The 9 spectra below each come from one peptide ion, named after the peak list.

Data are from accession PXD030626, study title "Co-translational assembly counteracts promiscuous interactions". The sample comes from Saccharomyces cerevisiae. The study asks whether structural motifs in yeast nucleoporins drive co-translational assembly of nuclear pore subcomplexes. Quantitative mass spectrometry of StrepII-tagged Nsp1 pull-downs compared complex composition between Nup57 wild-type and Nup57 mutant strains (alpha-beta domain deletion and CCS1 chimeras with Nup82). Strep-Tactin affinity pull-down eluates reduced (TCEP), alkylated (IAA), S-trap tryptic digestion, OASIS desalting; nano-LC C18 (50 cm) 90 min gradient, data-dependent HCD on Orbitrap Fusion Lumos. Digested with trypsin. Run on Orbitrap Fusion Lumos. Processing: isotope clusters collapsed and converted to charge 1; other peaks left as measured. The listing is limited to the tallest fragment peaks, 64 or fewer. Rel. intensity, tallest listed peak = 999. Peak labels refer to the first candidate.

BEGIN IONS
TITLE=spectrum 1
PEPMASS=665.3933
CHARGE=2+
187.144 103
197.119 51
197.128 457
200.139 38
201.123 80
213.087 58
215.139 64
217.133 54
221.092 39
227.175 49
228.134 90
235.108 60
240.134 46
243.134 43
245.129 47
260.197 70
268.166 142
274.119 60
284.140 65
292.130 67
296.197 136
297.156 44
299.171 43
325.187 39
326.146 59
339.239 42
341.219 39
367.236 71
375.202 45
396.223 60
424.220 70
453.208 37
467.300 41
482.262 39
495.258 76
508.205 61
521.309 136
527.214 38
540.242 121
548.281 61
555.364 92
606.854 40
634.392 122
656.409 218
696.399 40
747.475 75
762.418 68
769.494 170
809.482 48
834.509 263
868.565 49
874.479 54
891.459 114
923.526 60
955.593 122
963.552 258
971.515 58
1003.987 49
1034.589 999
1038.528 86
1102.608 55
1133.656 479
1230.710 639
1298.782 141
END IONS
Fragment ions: y9 = 1034.589, y11 = 1230.710, y10 = 1133.656, b2 = 197.128, y7 = 834.509, y8 = 963.552, internal PVA = 268.166, b3 = 296.197, y4 = 521.309, y5 = 634.392, internal IN = 228.134, internal SI = 201.123, y6 = 747.475, b4 = 367.236, y2 = 260.197, b9 = 923.526, internal II = 227.175, b8 = 809.482, internal INF = 375.202, a4 = 339.239, b7 = 696.399, y11-H2O++ = 606.854, internal IIN = 341.219, internal IN-CO = 200.139
Peptide candidates:
#1 VPVAESIINFIK (99%)
Theoretical neutral mass: 1328.7704 Da
Order taken from the database: I11-K12

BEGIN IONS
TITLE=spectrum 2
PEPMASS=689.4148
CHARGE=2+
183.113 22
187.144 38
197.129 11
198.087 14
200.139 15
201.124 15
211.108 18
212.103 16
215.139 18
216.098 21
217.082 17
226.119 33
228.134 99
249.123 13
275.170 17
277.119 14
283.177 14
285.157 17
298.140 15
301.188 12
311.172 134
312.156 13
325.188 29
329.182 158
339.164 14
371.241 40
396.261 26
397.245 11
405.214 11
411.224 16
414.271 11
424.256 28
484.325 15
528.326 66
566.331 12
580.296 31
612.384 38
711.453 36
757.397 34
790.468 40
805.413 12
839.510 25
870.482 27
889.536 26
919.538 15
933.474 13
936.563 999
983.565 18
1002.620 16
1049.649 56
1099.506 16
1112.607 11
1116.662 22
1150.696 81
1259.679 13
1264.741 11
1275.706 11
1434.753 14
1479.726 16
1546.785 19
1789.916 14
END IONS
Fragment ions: y8 = 936.563, b3 = 329.182, b3-H2O = 311.172, b2 = 228.134, y10 = 1150.696, y9 = 1049.649, y3 = 371.241, y5 = 612.384, internal TL-CO = 187.144, y6 = 711.453, internal PQ = 226.119, internal PQV = 325.188, b4-H2O = 424.256, y7 = 839.510, internal NT = 216.098, b2-NH3 = 211.108, internal TL = 215.139, a2 = 200.139, y4 = 484.325, y8-NH3 = 919.538, internal NT-H2O = 198.087, b3-NH3 = 312.156, a3 = 301.188, internal PQVQL = 566.331, internal PV = 197.129, y11 = 1264.741
Peptide candidates:
#1 INTLPQVQLPVR (99%)
Theoretical neutral mass: 1376.8140 Da
Order taken from the database: P10-R12

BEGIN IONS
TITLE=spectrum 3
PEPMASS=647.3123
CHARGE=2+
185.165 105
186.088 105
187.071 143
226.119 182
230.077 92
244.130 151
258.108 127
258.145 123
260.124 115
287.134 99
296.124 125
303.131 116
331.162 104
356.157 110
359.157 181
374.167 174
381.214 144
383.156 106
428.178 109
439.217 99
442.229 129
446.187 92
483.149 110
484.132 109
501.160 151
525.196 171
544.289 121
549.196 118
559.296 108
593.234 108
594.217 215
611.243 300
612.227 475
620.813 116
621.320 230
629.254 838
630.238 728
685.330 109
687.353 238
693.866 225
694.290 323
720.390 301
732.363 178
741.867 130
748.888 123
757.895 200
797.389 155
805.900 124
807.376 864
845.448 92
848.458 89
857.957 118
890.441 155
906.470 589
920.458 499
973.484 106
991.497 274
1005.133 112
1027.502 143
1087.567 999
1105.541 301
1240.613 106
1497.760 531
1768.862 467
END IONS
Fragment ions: y7 = 807.376, y8 = 920.458, y6 = 694.290, y10 = 1105.541, y9 = 991.497, b4 = 374.167, b3 = 303.131, b4-H2O = 356.157, y9-H2O = 973.484
Peptide candidates:
#1 STNALLEDDSTK (90%)
Theoretical neutral mass: 1292.6096 Da
Order taken from the database: S1-T2, E7-K12

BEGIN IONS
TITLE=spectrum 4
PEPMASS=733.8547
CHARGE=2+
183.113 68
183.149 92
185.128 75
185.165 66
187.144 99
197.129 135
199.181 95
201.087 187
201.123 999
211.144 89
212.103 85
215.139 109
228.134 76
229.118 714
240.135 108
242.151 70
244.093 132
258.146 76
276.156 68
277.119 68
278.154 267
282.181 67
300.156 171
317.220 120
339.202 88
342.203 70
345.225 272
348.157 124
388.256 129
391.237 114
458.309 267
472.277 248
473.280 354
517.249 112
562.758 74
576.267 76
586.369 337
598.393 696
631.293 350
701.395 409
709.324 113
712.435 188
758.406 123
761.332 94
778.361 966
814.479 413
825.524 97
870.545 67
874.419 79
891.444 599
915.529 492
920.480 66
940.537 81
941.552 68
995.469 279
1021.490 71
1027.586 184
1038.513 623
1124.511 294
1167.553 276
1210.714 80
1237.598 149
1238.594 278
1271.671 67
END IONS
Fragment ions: a2 = 201.123, y6 = 778.361, b2 = 229.118, y8 = 1038.513, y7 = 891.444, y5 = 631.293, y10 = 1238.594, y9 = 1167.553, internal AE = 201.087, b3 = 300.156, internal AEF = 348.157, y4 = 517.249, y6-NH3 = 761.332, y7-NH3 = 874.419, b5 = 576.267, internal IA = 185.128, y8-NH3 = 1021.490, internal EF = 277.119
Peptide candidates:
#1 DIAEFLFNNNNR (99%)
Theoretical neutral mass: 1465.6950 Da
Order taken from the database: D1-I2, N9-R12

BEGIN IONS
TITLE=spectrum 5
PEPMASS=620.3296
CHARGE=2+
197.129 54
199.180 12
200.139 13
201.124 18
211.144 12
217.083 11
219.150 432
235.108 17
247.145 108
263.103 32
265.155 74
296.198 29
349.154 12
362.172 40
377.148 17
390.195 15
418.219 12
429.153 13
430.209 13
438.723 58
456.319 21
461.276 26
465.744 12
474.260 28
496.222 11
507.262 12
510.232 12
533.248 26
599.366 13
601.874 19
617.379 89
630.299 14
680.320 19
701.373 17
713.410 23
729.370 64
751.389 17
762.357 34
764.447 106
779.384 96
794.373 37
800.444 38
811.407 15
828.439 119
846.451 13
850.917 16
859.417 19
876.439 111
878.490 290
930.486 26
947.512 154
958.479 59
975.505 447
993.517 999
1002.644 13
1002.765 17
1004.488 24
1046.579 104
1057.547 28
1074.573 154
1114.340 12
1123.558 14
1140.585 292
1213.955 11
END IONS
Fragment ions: b6 = 779.384, b6-NH3 = 762.357, b4 = 533.248, y4 = 461.276, b8-H2O = 1004.488, b5 = 680.320, y2-NH3 = 201.124, a6 = 751.389, b6++ = 390.195, y2-H2O = 200.139
Peptide candidates:
#1 [+42.0106]-M[+15.9949]SKQFVRSAK (90%)
Theoretical neutral mass: 1238.6441 Da
Order taken from the database: M1-Q4, R7-K10

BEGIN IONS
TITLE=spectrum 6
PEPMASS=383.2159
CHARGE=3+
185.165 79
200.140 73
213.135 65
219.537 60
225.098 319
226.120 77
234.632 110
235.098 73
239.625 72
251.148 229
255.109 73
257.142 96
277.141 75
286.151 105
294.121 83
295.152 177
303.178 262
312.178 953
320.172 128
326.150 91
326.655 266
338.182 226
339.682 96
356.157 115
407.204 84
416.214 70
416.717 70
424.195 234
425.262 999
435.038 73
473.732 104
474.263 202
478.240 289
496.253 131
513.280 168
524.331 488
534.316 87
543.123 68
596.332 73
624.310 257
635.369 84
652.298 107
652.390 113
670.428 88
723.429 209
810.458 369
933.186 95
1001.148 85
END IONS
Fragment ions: y3 = 425.262, y2 = 312.178, y4 = 524.331, y7 = 810.458, internal HS = 225.098, b5-H2O = 478.240, b6 = 624.310, internal HSAQ = 424.195, internal IH = 251.148, b3 = 338.182, y6 = 723.429, y8++ = 474.263, y2-NH3 = 295.152, b5 = 496.253, b3-H2O = 320.172, y5 = 652.390, y5-NH3 = 635.369, b4-H2O = 407.204, b5-H2O++ = 239.625, y3++ = 213.135
Peptide candidates:
#1 SIHSAQVIHR (99%)
Theoretical neutral mass: 1146.6258 Da
Order taken from the database: S1-I2, H9-R10

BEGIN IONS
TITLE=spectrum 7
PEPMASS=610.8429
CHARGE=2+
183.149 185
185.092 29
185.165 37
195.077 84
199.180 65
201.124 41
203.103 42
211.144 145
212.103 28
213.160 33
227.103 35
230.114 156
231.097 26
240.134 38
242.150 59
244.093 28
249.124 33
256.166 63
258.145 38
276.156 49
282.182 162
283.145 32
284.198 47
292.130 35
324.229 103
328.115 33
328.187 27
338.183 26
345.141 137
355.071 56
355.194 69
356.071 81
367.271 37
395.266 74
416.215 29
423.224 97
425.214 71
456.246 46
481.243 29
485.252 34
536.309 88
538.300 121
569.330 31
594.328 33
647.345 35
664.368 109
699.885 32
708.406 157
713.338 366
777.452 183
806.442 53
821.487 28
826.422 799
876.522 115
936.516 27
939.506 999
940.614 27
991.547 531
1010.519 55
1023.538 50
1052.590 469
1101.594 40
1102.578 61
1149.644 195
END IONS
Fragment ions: y7 = 939.506, y6 = 826.422, y8 = 1052.590, y5 = 713.338, y9 = 1149.644, internal PI-CO = 183.149, b3 = 282.182, internal PI = 211.144, internal PIL = 324.229, b4 = 395.266, a4 = 367.271, y3 = 485.252, y2 = 338.183
Peptide candidates:
#1 APILLNNFYR (99%)
Theoretical neutral mass: 1219.6713 Da
Order taken from the database: Y9-R10

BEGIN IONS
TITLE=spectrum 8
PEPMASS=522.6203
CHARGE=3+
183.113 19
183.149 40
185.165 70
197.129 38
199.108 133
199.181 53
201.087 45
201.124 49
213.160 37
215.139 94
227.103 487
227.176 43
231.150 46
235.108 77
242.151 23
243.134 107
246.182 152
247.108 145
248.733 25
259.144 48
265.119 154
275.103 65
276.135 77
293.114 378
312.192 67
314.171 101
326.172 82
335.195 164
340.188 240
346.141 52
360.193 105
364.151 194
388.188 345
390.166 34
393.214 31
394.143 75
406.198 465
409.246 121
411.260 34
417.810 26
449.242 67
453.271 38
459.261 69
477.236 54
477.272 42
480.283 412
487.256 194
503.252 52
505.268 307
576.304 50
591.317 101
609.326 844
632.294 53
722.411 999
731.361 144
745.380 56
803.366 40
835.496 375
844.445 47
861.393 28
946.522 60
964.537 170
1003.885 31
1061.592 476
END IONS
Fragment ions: y6 = 722.411, y5 = 609.326, internal PE = 227.103, y9 = 1061.592, b3 = 406.198, y4 = 480.283, b2 = 293.114, y7 = 835.496, b3-H2O = 388.188, b4 = 505.268, internal PEI = 340.188, internal EAY = 364.151, b4-H2O = 487.256, y8 = 964.537, a2 = 265.119, y2 = 246.182, b6 = 731.361, internal PE-CO = 199.108, y3 = 409.246, internal EI = 243.134, y5-H2O = 591.317, internal LEA = 314.171, internal EI-CO = 215.139, internal VPE = 326.172, internal AY = 235.108, internal IV-CO = 185.165, b2-H2O = 275.103, y8-H2O = 946.522, internal LEAY = 477.236, internal IL-CO = 199.181, internal EAY-H2O = 346.141, b7 = 844.445, internal EA = 201.087, internal IL = 227.176, a4 = 477.272, internal VP = 197.129, internal PEIL = 453.271, internal IV = 213.160
Peptide candidates:
#1 EYIVPEILEAYVK (99%)
Theoretical neutral mass: 1564.8389 Da
Order taken from the database: E1-Y2, V12-K13

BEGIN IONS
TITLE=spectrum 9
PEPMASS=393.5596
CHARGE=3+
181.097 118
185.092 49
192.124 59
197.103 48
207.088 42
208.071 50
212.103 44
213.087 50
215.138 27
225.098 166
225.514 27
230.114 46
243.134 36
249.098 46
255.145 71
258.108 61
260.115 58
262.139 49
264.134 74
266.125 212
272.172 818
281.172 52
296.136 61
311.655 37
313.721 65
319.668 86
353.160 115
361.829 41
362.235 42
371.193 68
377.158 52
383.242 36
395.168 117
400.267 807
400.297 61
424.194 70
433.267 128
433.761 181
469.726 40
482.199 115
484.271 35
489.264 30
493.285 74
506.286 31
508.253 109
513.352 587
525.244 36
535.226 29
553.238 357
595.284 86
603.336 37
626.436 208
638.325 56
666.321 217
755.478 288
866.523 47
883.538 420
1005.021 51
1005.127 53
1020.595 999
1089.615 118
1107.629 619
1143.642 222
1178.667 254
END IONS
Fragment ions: y8 = 1020.595, y2 = 272.172, y3 = 400.267, y9 = 1107.629, y4 = 513.352, y7 = 883.538, b5 = 553.238, y6 = 755.478, parent = 1178.667, b6 = 666.321, internal HQ = 266.125, y5 = 626.436, y7-NH3++ = 433.761, internal SH = 225.098, y7-H2O++ = 433.267, y9-H2O = 1089.615, internal HQE = 395.168, internal SHQE = 482.199, internal SHQ = 353.160, internal HQEL = 508.253, y2-NH3 = 255.145, b4 = 424.194, internal QEL = 371.193, y5++ = 313.721, b3 = 296.136, internal QE = 258.108, y3-NH3++ = 192.124, a6 = 638.325, internal HQE-H2O = 377.158, internal SH-CO = 197.103, internal QE-CO = 230.114, internal SH-H2O = 207.088, y3-NH3 = 383.242, a5 = 525.244, internal EL = 243.134, b5-H2O = 535.226, internal EL-CO = 215.138
Peptide candidates:
#1 ASHQELIKPR (99%)
Theoretical neutral mass: 1177.6568 Da
Order taken from the database: P9-R10